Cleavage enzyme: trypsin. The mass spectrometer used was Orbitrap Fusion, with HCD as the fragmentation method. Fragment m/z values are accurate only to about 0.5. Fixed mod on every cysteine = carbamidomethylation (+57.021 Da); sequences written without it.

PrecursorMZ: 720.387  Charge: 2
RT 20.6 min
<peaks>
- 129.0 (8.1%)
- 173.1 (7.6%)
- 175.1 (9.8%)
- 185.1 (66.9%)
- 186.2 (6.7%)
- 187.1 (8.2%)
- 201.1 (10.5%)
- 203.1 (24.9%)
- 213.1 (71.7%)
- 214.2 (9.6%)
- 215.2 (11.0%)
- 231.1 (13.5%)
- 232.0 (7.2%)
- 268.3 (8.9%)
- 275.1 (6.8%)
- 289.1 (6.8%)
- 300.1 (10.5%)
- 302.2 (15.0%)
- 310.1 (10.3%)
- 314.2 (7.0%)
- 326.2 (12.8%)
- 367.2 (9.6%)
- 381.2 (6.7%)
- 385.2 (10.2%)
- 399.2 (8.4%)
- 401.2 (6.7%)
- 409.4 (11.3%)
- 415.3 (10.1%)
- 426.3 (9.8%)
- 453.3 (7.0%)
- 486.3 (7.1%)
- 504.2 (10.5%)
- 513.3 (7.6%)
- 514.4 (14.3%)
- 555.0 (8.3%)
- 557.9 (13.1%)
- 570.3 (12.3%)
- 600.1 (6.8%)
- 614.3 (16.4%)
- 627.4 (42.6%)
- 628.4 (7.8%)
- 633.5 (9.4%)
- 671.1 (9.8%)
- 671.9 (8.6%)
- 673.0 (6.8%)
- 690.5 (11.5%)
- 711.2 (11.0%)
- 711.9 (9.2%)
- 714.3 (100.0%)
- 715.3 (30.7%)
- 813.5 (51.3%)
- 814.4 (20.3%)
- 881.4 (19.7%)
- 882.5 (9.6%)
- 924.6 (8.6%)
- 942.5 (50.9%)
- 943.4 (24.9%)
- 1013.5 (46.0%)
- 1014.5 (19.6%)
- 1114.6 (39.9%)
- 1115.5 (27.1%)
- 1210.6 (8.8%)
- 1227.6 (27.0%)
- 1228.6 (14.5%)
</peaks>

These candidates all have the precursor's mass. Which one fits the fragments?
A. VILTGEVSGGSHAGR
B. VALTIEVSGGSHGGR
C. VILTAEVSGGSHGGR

Candidate C. The matched b and y ions number 11 for A, 15 for B and 20 for C.

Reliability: near certain
Ion assignments: 175.1 (y1); 185.1 (a2); 213.1 (b2); 215.2 (y2-NH3); 289.1 (y3); 314.2 (y7^2); 326.2 (b3); 399.2 (a4); 409.4 (b4-H2O); 426.3 (y4); 513.3 (y5); 557.9 (y12^2); 570.3 (y6); 614.3 (y13^2); 627.4 (b6 or y7); 633.5 (b14^2); 671.1 (y14^2); 714.3 (y8); 715.3 (y8 M+1); 813.5 (y9 or b8); 942.5 (y10); 943.4 (y10 M+1); 1013.5 (y11); 1114.6 (y12); 1115.5 (y12 M+1); 1210.6 (y13-NH3); 1227.6 (y13); 1228.6 (y13 M+1)